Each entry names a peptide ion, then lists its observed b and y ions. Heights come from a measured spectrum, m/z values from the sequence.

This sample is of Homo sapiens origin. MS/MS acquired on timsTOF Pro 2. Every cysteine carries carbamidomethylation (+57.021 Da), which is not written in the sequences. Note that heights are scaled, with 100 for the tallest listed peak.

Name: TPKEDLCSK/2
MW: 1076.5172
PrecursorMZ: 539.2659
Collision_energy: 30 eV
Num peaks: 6
394.175 30 y3
507.260 86 y4
622.286 59 y5
751.329 100 y6
844.387 32 b7
879.424 65 y7

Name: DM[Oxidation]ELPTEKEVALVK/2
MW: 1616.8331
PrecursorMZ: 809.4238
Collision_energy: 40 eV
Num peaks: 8
263.070 73 b2
359.265 45 y3
392.112 100 b3
430.302 41 y4
505.196 79 b4
703.297 73 b6
1113.651 48 y10
1226.735 89 y11

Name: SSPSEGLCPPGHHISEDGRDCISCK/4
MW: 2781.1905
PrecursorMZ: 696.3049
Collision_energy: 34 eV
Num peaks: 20
307.143 87 y2
394.175 31 y3
498.223 83 y8^2
545.220 58 b6
658.304 31 b7
663.774 48 y11^2
667.290 87 y5
720.316 100 y12^2
772.352 31 b15^2
885.886 38 y15^2
934.412 47 y16^2
938.418 36 y7
982.939 91 y17^2
995.440 72 y8
1062.954 23 y18^2
1110.467 53 y9
1148.007 42 y20^2
1238.534 30 b23^2
1326.541 12 y11
1439.625 28 y12

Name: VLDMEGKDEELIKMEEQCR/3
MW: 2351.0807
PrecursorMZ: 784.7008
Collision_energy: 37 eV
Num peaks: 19
463.208 54 y3
490.718 44 y7^2
573.753 31 b10^2
588.270 19 b5
592.251 40 y4
603.802 23 y9^2
721.293 19 y5
790.358 39 y12^2
852.334 100 y6
882.916 39 y14^2
888.413 21 b8
947.438 57 y15^2
980.429 8 y7
1012.958 61 y16^2
1070.471 72 y17^2
1093.513 19 y8
1206.597 41 y9
1259.582 23 b11
1579.709 29 y12

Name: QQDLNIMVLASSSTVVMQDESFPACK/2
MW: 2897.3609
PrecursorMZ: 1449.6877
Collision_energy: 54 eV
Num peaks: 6
475.233 70 y4
712.362 100 b6
1055.555 20 b9
1126.593 19 b10
1311.571 19 y11
1511.687 20 y13

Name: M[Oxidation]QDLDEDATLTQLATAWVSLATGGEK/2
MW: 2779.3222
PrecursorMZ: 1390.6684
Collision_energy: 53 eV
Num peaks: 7
562.283 73 y6
861.468 23 y9
863.309 23 b7
1118.584 57 y11
1148.478 100 b10
1290.669 75 y13
1531.812 55 y15

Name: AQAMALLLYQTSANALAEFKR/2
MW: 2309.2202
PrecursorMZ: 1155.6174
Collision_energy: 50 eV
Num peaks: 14
402.181 100 b4
579.325 12 y4
586.302 45 b6
650.362 52 y5
699.386 65 b7
763.446 48 y6
834.483 26 y7
1019.563 22 y9
1106.595 12 y10
1207.643 38 y11
1335.702 47 y12
1362.709 29 b13
1498.765 11 y13
1547.789 12 b15

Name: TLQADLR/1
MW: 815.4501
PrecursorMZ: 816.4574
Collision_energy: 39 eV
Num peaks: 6
343.198 100 b3
403.230 85 y3
414.235 55 b4
474.267 55 y4
602.326 73 y5
715.410 65 y6

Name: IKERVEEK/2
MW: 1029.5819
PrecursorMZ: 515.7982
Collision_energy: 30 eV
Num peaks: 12
242.186 12 b2
276.155 44 y2
371.229 28 b3
405.198 15 y3
504.266 5 y4
527.330 25 b4
626.398 13 b5
660.367 29 y5
755.441 65 b6
789.410 100 y6
884.484 24 b7
917.505 46 y7

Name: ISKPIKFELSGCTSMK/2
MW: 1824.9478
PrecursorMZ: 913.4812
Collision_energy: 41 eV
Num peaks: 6
466.233 62 y4
667.450 100 b6
770.317 39 y7
883.401 39 y8
1287.607 21 y11
1461.777 97 b13

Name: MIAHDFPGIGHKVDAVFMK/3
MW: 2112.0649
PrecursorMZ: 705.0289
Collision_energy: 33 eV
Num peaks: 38
278.153 79 y2
316.169 49 b3
405.215 80 y7^2
425.222 39 y3
453.228 34 b4
469.262 14 y8^2
524.290 28 y4
537.792 18 y9^2
566.303 31 y10^2
568.255 83 b5
588.785 65 b11^2
595.327 100 y5
622.845 14 y11^2
651.355 77 y12^2
652.832 56 b12^2
699.882 35 y13^2
702.366 80 b13^2
710.354 15 y6
715.323 75 b6
759.880 51 b14^2
773.416 79 y14^2
795.398 56 b15^2
809.423 15 y7
812.376 59 b7
830.929 51 y15^2
844.932 32 b16^2
869.397 14 b8
899.459 41 y16^2
918.467 70 b17^2
934.977 31 y17^2
937.518 14 y8
983.987 20 b18^2
1039.503 14 b10
1074.576 77 y9
1131.598 15 y10
1301.703 15 y12
1398.756 18 y13
1545.825 14 y14